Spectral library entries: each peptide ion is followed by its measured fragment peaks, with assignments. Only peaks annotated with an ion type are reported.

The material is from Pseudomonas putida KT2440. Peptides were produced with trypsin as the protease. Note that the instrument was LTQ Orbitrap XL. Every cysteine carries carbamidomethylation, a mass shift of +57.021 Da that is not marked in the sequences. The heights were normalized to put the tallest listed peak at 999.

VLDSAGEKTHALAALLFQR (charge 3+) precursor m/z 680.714
175.118 (273) = y1
185.164 (841) = a2
213.160 (306) = b2
450.245 (93) = y3
563.326 (105) = y4
676.420 (44) = y5
747.448 (204) = y6
769.422 (49) = y14-NH3^2+
777.944 (116) = y14^2+
818.487 (359) = y7
856.975 (268) = y16^2+
914.484 (999) = y17^2+
931.570 (220) = y8
971.023 (49) = y18^2+
1002.617 (104) = y9
Confidence in the match: 0.99

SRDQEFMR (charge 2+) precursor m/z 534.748
104.053 (127) = imm M
120.081 (212) = imm F
158.091 (147) = y1-NH3
175.119 (999) = y1
227.114 (255) = b2-NH3
359.164 (150) = b3
453.226 (197) = y3
525.740 (56) = precursor-H2O^2+
526.232 (205) = precursor-NH3^2+
616.263 (212) = b5
710.324 (143) = y5
763.339 (143) = b6
825.356 (253) = y6
894.385 (148) = b7
Confidence in the match: 0.99